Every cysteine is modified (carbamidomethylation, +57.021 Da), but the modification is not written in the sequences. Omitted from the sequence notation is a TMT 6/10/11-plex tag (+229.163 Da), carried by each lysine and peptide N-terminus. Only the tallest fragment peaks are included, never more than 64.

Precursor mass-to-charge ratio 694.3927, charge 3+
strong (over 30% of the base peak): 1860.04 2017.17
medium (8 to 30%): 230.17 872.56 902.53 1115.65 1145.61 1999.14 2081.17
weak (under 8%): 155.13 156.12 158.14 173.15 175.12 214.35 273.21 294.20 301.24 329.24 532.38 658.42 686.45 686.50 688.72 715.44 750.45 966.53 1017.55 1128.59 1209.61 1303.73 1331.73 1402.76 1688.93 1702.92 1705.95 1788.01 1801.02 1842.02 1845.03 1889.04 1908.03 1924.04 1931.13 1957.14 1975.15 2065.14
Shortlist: {"VKADQDSEAM[+15.9949]KR": 0.99}
PTMs: oxidation on M10
Formula: C79[13C]12H156N21[15N]3O28S
Mass error: +0.4 ppm
Matched intensity: 36%
Cleavages seen: 8 of 11
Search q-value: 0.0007
Annotation:
175.12  y1
230.17  intact tag
301.24  a1
329.24  b1
532.38  y2
686.45  y4-CH4SO
686.50  b2
688.72  precursor-NH3+++
750.45  y4
872.56  b4
902.53  y6-CH4SO
966.53  y6
1017.55  y7-CH4SO
1115.65  b6
1145.61  y8-CH4SO
1209.61  y8
1303.73  a8
1331.73  b8
1402.76  b9
1688.93  y11-CH4SO
1889.04  b11-H2O
2081.17  precursor

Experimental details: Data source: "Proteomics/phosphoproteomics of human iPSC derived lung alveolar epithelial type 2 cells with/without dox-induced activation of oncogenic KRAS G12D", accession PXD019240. Species: Homo sapiens. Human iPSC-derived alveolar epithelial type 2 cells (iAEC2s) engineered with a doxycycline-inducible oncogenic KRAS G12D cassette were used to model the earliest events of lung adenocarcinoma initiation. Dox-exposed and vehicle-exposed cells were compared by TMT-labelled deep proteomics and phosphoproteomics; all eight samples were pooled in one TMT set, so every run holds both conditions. Experimental condition: strain: iPSC line with NKX2-1 GFP and SFTPC tdTomato reporters; material: iPSC-derived alveolar epithelial type 2 cells; genotype: doxycycline-inducible KRAS G12D in AAVS1; extract: whole proteome; tmt mix: doxycycline vs vehicle. Protein cleavage by trypsin. Note that the instrument was Q Exactive HF-X. These are deconvoluted peaks, so an ion of higher charge, the precursor included, can appear at its 1+ m/z.